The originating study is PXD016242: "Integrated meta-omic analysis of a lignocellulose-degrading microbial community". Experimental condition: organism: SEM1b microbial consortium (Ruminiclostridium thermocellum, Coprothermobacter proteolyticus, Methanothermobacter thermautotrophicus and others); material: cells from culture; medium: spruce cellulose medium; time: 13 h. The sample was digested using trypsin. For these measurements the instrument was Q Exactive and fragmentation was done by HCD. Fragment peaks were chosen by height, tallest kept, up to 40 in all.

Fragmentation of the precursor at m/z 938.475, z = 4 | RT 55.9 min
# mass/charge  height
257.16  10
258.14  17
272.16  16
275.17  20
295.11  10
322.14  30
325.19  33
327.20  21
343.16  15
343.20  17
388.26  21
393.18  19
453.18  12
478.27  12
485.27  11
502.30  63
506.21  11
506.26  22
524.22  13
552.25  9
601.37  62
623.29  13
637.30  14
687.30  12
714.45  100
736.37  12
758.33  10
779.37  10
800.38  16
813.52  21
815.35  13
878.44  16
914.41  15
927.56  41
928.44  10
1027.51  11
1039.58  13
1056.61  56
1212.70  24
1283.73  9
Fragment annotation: -
Peptide call: not identified
Measured neutral mass: 3749.871 Da